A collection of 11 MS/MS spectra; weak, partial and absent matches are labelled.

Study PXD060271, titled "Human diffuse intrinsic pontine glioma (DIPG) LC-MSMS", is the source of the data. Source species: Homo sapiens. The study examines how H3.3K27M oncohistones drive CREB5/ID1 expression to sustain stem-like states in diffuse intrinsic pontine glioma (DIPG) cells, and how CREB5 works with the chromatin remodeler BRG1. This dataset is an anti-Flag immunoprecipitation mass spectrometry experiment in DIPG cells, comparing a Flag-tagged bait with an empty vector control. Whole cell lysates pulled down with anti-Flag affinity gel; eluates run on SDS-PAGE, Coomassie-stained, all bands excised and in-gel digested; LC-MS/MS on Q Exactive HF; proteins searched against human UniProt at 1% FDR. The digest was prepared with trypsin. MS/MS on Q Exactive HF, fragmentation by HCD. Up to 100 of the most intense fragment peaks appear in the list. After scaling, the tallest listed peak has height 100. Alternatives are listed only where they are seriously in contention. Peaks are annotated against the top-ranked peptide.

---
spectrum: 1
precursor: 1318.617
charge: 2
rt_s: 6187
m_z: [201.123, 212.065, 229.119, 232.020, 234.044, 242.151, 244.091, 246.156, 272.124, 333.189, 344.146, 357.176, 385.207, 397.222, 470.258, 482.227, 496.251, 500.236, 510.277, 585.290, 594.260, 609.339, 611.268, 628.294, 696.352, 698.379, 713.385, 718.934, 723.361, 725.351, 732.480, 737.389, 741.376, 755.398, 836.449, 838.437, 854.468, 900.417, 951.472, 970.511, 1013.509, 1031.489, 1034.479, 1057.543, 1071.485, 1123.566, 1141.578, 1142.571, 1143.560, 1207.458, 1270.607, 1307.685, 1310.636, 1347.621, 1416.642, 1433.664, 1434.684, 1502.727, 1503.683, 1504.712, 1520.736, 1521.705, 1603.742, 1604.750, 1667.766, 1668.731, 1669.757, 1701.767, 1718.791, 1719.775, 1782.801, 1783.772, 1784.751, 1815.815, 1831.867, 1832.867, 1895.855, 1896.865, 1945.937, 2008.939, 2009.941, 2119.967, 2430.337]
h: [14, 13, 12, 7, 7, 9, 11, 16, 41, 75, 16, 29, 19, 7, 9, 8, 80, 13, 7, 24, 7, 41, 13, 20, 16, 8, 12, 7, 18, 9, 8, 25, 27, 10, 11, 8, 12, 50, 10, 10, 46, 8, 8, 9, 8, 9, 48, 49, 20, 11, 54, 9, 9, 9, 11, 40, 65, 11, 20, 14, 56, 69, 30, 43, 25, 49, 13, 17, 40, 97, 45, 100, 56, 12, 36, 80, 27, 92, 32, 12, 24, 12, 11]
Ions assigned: 201.123 internal DL-CO, 229.119 internal DL, 242.151 internal QL, 244.091 internal DQ, 246.156 y2, 272.124 b3, 333.189 y3, 344.146 internal DLD, 357.176 internal LDQ, 385.207 b4, 470.258 internal LDQL, 482.227 b5-H2O, 496.251 y4, 500.236 b5, 609.339 y5, 611.268 b6-NH3, 628.294 b6, 713.385 a7, 723.361 b7-H2O, 737.389 y6, 741.376 b7, 836.449 b8-H2O, 854.468 b8, 900.417 y7, 951.472 b9-H2O, 1013.509 y8, 1123.566 y9-H2O, 1141.578 y9, 1142.571 y9 isotope, 1270.607 y10, 1416.642 y11-NH3, 1433.664 y11, 1503.683 y12-NH3, 1603.742 y13-CH4SO, 1604.750 y13-CH4SO isotope, 1667.766 y13, 1718.791 b15-H2O, 1719.775 b15-NH3, 1782.801 y14, 1895.855 y15, 2008.939 y16, 2009.941 y16 isotope, 2119.967 y17-NH3
Proposed sequence: GVDLDQLLDM[+15.9949]SYEQLM[+31.9898]QLYSAR
Reliability: fairly high
Molecular formula: C112H178N28O41S2; Bond coverage: 17 of 21; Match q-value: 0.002; Order taken from the database: G1-D3, M10-S11, A21-R22

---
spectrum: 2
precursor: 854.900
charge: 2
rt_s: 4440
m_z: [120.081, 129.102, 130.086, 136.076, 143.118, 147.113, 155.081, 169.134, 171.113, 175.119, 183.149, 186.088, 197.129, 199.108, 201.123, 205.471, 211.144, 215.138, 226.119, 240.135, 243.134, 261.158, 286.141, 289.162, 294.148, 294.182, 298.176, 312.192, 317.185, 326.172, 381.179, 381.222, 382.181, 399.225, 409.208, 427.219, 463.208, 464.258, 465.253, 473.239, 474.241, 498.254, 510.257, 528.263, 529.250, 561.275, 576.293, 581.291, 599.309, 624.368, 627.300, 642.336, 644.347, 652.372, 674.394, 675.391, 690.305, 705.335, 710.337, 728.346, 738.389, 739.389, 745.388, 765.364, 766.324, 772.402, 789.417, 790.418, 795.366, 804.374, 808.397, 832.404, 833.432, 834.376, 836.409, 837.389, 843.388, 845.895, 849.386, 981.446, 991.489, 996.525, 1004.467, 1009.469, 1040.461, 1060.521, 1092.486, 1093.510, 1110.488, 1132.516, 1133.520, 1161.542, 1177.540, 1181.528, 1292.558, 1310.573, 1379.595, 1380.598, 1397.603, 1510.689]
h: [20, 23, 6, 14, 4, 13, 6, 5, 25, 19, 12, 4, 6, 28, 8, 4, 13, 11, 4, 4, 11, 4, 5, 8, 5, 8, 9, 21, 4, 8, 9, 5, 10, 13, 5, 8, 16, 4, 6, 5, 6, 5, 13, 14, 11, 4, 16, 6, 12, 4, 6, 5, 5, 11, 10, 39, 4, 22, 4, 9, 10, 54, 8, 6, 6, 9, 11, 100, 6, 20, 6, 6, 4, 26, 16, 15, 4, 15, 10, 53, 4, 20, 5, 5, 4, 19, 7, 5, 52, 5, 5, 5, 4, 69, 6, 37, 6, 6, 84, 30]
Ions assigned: 143.118 a2, 171.113 b2, 175.119 y1, 463.208 y3, 576.293 y4, 705.335 y5, 834.376 y6, 845.895 prec-H2O 2+, 1004.467 b10, 1133.520 b11
Proposed sequence: LGPGQSEIAEELC[+57.0215]QR with a sodium ion in place of a proton (+21.982 Da); the site is not settled
Reliability: low

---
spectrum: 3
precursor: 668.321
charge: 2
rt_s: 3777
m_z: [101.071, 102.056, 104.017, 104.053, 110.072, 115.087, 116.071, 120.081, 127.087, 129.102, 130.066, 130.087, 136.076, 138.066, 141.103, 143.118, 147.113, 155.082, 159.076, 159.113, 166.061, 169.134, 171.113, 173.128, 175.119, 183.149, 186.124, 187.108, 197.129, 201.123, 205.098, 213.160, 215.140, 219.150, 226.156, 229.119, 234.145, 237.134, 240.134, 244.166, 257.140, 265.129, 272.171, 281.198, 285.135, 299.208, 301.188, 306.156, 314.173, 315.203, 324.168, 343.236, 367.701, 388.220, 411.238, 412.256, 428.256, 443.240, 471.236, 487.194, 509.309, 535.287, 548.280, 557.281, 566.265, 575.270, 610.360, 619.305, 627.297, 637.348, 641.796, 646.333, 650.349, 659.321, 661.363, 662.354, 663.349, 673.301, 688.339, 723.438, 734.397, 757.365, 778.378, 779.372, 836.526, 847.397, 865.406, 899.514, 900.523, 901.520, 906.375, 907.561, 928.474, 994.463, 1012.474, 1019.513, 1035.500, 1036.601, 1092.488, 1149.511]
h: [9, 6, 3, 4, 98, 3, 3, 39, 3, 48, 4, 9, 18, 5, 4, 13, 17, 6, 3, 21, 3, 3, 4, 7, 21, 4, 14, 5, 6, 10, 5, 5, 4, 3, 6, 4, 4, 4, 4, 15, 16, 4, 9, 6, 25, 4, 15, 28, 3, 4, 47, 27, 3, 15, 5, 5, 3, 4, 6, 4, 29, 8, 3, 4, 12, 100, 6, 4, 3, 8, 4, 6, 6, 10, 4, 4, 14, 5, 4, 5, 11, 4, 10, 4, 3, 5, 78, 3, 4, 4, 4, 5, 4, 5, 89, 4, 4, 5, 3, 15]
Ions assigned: 101.071 immonium Q, 110.072 immonium H, 120.081 immonium F, 127.087 internal GP-CO, 129.102 y1-H2O, 130.087 y1-NH3, 147.113 y1, 155.082 internal GP, 159.113 a2, 187.108 b2, 226.156 y2-H2O, 237.134 internal VH, 244.166 y2, 257.140 internal HF-CO, 285.135 internal HF, 301.188 y3, 306.156 b3-H2O, 324.168 b3, 388.220 y4, 443.240 a4, 471.236 b4, 487.194 internal HFSD, 535.287 y5, 566.265 y10-H2O 2+, 575.270 y10 2+, 659.321 prec-H2O 2+, 663.349 y6, 673.301 b6, 778.378 y7, 847.397 y8-H2O, 865.406 y8, 994.463 y9-H2O, 1012.474 y9, 1092.488 b10
Proposed sequence: SVHFSDQFSGPK
Reliability: high
Molecular formula: C60H86N16O19; Bond coverage: 10 of 11; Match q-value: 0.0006; Order taken from the database: S1-V2

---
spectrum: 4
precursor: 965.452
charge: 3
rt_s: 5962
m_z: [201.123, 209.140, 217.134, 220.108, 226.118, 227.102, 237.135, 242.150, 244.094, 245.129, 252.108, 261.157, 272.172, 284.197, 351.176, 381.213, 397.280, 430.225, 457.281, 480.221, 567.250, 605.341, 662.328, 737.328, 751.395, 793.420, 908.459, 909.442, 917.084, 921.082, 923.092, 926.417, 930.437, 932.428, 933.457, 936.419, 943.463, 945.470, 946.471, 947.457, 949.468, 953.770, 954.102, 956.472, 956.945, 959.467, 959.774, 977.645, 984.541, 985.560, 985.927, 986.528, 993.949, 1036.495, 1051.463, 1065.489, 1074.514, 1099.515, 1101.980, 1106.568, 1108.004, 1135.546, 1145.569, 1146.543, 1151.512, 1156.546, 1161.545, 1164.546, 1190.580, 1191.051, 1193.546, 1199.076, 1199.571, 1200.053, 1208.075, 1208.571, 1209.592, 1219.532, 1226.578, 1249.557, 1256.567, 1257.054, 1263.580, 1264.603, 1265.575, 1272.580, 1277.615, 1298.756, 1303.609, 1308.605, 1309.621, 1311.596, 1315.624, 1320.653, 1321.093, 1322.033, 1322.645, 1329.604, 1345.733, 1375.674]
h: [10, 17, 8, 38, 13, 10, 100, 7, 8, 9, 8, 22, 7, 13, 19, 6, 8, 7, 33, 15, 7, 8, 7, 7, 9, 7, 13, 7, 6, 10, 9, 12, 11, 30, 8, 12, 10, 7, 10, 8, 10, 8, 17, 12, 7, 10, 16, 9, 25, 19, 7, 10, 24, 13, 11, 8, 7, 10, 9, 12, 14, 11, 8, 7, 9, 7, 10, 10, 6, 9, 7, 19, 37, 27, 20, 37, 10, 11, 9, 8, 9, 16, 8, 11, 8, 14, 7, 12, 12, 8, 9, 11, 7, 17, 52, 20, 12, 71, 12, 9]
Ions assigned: none made
Proposed sequence: no confident match

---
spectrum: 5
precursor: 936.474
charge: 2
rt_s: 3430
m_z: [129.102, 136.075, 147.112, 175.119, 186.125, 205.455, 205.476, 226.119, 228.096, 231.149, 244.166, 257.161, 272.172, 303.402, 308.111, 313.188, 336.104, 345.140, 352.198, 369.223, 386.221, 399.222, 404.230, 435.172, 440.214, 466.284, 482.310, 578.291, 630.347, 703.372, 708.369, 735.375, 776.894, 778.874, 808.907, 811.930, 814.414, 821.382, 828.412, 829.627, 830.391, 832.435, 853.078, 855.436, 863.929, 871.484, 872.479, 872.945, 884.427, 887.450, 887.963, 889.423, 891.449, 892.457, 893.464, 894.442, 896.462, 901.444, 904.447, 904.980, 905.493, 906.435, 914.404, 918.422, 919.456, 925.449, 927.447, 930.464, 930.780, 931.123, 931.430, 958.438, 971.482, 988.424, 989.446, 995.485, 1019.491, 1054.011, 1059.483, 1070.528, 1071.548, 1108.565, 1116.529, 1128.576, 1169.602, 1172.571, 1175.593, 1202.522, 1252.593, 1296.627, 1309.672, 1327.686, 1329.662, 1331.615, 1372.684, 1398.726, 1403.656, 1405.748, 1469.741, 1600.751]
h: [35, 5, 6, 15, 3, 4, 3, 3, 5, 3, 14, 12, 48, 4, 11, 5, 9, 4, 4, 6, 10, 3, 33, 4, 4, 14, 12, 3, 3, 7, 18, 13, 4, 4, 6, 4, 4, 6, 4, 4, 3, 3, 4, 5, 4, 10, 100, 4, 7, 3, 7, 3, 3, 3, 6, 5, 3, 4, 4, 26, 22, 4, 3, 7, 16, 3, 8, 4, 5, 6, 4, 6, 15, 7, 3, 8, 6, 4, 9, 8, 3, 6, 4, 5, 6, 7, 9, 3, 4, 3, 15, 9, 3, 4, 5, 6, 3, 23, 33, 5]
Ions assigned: 175.119 y1, 228.096 b3-H2O, 272.172 y2, 971.482 y8, 1309.672 y12-H2O, 1327.686 y12, 1398.726 y13
Proposed sequence: STGDIAGTVVPETN[+0.9840]KEPR
Reliability: low

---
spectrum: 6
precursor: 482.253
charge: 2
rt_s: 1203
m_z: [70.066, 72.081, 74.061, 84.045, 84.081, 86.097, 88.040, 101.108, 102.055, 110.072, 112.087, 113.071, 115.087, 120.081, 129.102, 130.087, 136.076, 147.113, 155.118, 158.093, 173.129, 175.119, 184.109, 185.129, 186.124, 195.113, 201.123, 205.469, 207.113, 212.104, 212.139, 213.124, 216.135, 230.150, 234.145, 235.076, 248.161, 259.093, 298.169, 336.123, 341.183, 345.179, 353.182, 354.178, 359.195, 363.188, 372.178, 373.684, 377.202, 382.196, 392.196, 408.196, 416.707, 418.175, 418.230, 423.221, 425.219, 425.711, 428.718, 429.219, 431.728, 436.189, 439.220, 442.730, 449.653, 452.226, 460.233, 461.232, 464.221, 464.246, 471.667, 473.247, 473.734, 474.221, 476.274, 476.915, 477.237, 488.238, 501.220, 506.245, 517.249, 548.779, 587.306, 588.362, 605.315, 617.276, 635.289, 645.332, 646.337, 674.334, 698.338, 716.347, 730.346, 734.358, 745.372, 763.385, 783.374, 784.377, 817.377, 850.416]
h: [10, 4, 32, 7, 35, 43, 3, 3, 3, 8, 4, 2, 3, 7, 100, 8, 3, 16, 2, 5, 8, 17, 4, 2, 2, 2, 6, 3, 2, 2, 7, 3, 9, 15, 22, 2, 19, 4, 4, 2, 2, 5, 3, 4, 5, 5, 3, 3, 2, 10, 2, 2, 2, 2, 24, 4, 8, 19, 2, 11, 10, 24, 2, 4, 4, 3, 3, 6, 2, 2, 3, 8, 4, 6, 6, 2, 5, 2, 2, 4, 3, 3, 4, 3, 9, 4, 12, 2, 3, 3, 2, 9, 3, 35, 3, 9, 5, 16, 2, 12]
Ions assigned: none made
Proposed sequence: not identified

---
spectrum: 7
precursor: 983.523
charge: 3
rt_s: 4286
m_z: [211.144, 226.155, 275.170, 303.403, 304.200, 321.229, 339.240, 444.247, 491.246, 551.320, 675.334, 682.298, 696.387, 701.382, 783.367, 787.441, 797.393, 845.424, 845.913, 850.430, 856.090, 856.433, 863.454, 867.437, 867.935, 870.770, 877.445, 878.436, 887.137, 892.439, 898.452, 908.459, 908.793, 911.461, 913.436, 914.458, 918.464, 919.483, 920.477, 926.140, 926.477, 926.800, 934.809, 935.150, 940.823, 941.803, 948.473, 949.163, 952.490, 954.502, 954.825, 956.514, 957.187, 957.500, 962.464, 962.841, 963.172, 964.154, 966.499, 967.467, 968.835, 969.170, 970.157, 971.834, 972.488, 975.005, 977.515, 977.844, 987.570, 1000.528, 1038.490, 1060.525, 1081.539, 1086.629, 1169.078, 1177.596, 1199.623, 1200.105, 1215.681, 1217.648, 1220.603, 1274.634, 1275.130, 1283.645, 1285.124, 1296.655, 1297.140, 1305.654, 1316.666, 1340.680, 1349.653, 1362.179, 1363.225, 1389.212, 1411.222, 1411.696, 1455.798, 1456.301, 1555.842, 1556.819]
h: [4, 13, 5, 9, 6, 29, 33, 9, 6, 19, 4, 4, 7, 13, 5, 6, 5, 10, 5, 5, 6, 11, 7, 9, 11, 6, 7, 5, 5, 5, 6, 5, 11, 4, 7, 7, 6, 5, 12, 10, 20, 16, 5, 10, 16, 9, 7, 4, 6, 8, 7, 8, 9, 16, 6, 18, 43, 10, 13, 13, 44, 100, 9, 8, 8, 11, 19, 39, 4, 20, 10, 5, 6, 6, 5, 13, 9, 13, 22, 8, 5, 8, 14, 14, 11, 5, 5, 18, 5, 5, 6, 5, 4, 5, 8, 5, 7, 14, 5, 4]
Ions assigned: 226.155 b2, 275.170 y2, 321.229 b3-H2O, 339.240 b3, 491.246 y4, 551.320 b5, 701.382 y6, 787.441 b7, 797.393 b14 2+, 867.437 y15 2+, 867.935 y15 2+ isotope, 870.770 y23 3+, 918.464 b16 2+, 940.823 y25 3+, 966.499 b17-NH3 2+, 972.488 y17-H2O 2+, 975.005 b17 2+, 977.515 prec-H2O 3+, 977.844 prec-NH3 3+, 987.570 b9, 1000.528 y9, 1081.539 y19 2+, 1086.629 b10, 1199.623 y21 2+, 1215.681 b11, 1296.655 y23-H2O 2+, 1297.140 y23-NH3 2+, 1305.654 y23 2+, 1362.179 y24 2+
Proposed sequence: KPLPDHVSIVEPKDEILPTTPISEQK with a potassium ion in place of a proton (+37.956 Da) (unlocalised)
Reliability: fairly high

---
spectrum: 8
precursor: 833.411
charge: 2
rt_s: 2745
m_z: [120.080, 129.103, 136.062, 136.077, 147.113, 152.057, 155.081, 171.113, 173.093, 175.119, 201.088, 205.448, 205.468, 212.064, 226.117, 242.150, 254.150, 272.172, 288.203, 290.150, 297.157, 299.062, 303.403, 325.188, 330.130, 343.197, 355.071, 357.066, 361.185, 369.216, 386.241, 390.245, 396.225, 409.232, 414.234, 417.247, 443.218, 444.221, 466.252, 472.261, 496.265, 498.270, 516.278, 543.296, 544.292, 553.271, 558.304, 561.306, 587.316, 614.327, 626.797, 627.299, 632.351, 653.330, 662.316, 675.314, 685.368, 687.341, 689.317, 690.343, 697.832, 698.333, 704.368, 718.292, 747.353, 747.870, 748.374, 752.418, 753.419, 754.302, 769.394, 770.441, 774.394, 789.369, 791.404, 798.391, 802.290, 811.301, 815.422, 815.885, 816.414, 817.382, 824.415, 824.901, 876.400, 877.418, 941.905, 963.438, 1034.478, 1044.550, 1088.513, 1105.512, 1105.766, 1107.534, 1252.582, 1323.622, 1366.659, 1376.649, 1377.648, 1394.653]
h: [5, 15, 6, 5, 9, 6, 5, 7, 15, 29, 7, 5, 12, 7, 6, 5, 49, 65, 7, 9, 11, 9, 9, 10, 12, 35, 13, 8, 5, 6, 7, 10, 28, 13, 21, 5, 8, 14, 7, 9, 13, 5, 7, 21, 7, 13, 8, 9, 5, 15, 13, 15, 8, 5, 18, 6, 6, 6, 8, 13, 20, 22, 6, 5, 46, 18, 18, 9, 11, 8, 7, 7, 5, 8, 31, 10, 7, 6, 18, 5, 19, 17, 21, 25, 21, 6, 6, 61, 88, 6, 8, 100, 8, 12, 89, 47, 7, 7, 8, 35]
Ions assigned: 120.080 immonium F, 155.081 b2-H2O, 171.113 internal VA, 173.093 b2, 175.119 y1, 242.150 internal VAA, 254.150 b3-H2O, 272.172 y2, 290.150 internal AAF, 325.188 b4-H2O, 343.197 b4, 361.185 internal AAFA, 386.241 a5, 396.225 b5-H2O, 409.232 y3, 414.234 b5, 496.265 y4, 543.296 b6-H2O, 553.271 y10 2+, 561.306 b6, 614.327 b7-H2O, 626.797 y11 2+, 627.299 y11 2+ isotope, 632.351 b7, 662.316 y12 2+, 685.368 b8-H2O, 689.317 y13-NH3 2+, 690.343 y5, 697.832 b14 2+, 698.333 b14 2+ isotope, 747.353 y6, 789.369 y15-NH3 2+, 824.415 prec-H2O 2+, 824.901 prec-NH3 2+, 876.400 y7, 963.438 y8, 1034.478 y9, 1105.512 y10, 1252.582 y11, 1323.622 y12, 1366.659 a14, 1376.649 b14-H2O, 1377.648 y13-NH3, 1394.653 b14
Proposed sequence: ATVAAFAASEGH[+57.0215]SHPR
Reliability: medium
Competing matches: ATVAAFAASE[+57.0215]GHSHPR, very low
The fragments leave the site open.

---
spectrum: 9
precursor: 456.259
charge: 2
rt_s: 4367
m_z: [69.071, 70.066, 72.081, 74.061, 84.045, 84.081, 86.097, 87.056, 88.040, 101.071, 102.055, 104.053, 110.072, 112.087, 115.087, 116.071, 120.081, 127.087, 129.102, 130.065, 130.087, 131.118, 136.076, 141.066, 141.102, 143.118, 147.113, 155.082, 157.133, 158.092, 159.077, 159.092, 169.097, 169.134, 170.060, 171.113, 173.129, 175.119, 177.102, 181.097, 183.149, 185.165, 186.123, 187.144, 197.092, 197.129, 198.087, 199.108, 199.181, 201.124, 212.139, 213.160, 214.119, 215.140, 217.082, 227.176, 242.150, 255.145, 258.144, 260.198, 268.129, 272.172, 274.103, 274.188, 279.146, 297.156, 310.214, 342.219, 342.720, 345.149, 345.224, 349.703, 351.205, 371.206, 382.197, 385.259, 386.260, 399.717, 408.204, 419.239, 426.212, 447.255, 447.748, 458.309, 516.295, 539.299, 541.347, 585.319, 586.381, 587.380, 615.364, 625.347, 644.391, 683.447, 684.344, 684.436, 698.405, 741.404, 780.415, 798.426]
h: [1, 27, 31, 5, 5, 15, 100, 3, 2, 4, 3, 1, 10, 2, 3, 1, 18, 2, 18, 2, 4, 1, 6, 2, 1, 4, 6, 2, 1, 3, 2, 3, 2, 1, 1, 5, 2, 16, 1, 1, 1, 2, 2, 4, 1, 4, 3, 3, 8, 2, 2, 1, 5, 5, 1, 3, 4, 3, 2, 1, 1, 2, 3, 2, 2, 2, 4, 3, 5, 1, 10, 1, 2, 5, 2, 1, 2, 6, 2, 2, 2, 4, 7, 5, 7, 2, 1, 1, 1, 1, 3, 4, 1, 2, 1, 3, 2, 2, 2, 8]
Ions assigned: 72.081 immonium V, 86.097 immonium L/I, 112.087 immonium R-NH3, 143.118 a2, 158.092 y1-NH3, 159.092 immonium W, 171.113 b2, 175.119 y1, 268.129 b3, 274.188 y2, 345.224 y3, 371.206 y6 2+, 399.717 y7 2+, 447.255 prec-H2O 2+, 447.748 prec-NH3 2+, 458.309 y4, 644.391 y5, 741.404 y6, 798.426 y7
Proposed sequence: LGN[-17.0265]WLAVR
Reliability: fairly high
Molecular formula: C43H66N12O10; Bond coverage: 7 of 7; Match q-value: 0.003; Order taken from the database: none

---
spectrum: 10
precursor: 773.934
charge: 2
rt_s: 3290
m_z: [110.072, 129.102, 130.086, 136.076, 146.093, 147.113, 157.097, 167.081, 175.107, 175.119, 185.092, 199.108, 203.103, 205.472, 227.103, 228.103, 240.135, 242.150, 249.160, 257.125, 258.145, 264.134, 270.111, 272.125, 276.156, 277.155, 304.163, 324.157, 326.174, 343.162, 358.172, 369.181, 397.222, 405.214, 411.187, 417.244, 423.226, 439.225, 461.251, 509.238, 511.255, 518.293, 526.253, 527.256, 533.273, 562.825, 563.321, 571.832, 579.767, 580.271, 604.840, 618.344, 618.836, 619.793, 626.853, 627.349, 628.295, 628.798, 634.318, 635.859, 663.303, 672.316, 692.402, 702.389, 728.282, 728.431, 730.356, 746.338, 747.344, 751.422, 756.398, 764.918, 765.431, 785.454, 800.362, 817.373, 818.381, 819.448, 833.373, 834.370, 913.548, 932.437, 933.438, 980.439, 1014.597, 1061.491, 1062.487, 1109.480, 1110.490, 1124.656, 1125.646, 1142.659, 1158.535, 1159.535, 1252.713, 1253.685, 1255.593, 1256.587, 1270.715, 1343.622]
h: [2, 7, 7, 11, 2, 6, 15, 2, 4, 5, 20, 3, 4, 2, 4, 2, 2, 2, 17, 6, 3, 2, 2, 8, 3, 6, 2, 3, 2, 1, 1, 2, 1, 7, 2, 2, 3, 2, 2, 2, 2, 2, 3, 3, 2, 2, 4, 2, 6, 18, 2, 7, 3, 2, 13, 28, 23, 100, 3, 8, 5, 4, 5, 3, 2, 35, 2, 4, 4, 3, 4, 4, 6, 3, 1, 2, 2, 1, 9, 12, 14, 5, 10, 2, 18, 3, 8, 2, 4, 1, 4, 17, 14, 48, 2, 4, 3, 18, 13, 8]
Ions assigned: 136.076 immonium Y, 175.119 y1, 249.160 a2, 277.155 b2, 304.163 y2, 358.172 internal QQT, 405.214 b3, 417.244 y3, 518.293 y4, 533.273 b4, 562.825 y9-H2O 2+, 563.321 y9-NH3 2+, 571.832 y9 2+, 626.853 y10-H2O 2+, 627.349 y10-NH3 2+, 634.318 b5, 635.859 y10 2+, 692.402 y11 2+, 728.431 y6, 913.548 y7, 1014.597 y8, 1124.656 y9-H2O, 1142.659 y9, 1252.713 y10-H2O, 1253.685 y10-NH3, 1270.715 y10
Proposed sequence: YIQQTK[+57.0215]PLTLER
Reliability: medium

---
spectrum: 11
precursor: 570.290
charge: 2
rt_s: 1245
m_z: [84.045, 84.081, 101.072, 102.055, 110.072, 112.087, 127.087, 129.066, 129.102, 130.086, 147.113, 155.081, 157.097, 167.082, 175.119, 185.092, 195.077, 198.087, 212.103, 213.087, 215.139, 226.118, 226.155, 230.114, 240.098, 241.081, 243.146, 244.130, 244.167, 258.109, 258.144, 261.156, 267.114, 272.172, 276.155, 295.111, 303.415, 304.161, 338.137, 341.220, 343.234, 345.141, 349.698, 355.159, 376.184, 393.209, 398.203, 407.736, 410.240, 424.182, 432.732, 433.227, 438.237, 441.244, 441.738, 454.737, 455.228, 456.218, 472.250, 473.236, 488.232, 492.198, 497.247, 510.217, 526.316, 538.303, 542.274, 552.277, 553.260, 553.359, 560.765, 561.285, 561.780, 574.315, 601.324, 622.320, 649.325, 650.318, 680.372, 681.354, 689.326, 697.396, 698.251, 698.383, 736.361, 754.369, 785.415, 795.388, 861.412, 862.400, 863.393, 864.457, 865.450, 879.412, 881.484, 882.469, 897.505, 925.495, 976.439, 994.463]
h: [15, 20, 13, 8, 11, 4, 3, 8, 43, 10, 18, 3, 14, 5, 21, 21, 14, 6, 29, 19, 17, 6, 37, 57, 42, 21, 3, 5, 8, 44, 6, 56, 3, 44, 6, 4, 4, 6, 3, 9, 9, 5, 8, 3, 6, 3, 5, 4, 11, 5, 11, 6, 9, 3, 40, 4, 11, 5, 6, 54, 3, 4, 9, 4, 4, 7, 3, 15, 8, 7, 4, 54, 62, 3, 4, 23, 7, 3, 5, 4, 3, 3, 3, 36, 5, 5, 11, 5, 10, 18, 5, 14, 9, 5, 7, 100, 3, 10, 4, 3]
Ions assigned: 84.045 immonium E-H2O, 84.081 immonium K-NH3, 101.072 a1, 102.055 immonium E, 129.102 y1-H2O, 130.086 y1-NH3, 147.113 y1, 157.097 internal PS-CO, 167.082 internal PS-H2O, 185.092 internal PS, 213.087 internal PN[+0.9840], 226.155 internal PK, 230.114 a2, 240.098 b2-H2O, 241.081 b2-NH3, 243.146 y2-H2O, 244.130 y2-NH3, 258.109 b2, 261.156 y2, 338.137 b3-NH3, 349.698 y6 2+, 355.159 b3, 376.184 y3, 393.209 y7 2+, 410.240 internal PSPK, 424.182 b4-H2O, 432.732 y8-H2O 2+, 433.227 y8-NH3 2+, 438.237 internal PKPN[+0.9840], 441.738 y8 2+, 455.228 y4-H2O, 473.236 y4, 488.232 b9-H2O 2+, 497.247 y9-H2O 2+, 552.277 internal PKPN[+0.9840]N, 561.285 prec-H2O 2+, 561.780 prec-NH3 2+, 601.324 y5, 622.320 internal PSPKPN[+0.9840], 649.325 b6-H2O, 650.318 b6-NH3, 681.354 y6-NH3, 698.383 y6, 785.415 y7, 861.412 b8-H2O, 862.400 b8-NH3, 864.457 y8-H2O, 865.450 y8-NH3, 879.412 b8, 882.469 y8, 976.439 b9-NH3
Proposed sequence: QEPSPKPN[+0.9840]NK
Reliability: high
Molecular formula: C48H78N14O18; Bond coverage: 8 of 9; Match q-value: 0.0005; Order taken from the database: Q1-E2